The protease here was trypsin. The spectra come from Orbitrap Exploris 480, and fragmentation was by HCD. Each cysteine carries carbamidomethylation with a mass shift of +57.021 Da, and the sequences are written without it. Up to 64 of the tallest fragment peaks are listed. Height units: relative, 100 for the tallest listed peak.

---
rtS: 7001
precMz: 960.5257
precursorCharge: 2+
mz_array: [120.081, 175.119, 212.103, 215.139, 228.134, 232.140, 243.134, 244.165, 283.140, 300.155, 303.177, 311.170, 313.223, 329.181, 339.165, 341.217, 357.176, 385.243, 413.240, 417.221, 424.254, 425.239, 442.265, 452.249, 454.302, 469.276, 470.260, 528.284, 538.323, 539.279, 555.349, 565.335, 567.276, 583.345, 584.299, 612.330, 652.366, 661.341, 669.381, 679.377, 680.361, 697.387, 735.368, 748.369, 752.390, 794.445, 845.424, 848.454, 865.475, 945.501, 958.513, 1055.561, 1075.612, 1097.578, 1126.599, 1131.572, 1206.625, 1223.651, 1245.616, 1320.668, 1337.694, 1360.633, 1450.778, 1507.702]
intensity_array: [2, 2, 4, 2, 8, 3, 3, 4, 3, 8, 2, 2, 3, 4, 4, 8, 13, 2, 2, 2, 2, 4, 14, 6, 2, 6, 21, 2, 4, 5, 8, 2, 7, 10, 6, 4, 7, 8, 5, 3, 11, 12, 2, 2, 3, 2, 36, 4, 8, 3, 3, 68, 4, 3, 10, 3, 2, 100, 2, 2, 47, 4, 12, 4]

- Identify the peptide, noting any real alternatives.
  #1 LEGGLINPAPLPSPFNAGR, probability 0.99

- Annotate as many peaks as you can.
    1223.651 y12
  1055.561 y10
  1337.694 y13
  845.424 y8
  470.260 b5
  442.265 a5
  357.176 b4
  697.387 b7
  1450.778 y14
  680.361 b7-NH3
  1126.599 y11
  583.345 b6
  865.475 b9
  555.349 a6
  341.217 internal LIN
  661.341 y6
  228.134 internal IN
  300.155 b3
  452.249 b5-H2O
  848.454 b9-NH3
  339.165 b4-H2O
  212.103 internal NP
  1075.612 b11
  612.330 y12^2
  329.181 a4
  232.140 y2
  243.134 b2
  679.377 b7-H2O
  283.140 internal NPA
  945.501 b10-NH3
  958.513 y9
  1320.668 y13-NH3
  1206.625 y12-NH3
  528.284 y10^2
  303.177 y3
  175.119 y1
  120.081 F immonium
  215.139 a2
  794.445 b8
  748.369 y7
  417.221 y4
  565.335 b6-H2O
Another precursor seems to contribute: LADLFDNGEFESLPQPK [z=2] - y2 244.165, b4 413.240, y4 469.276, y10 1131.572, y11 1245.616, y12 1360.633, y13 1507.702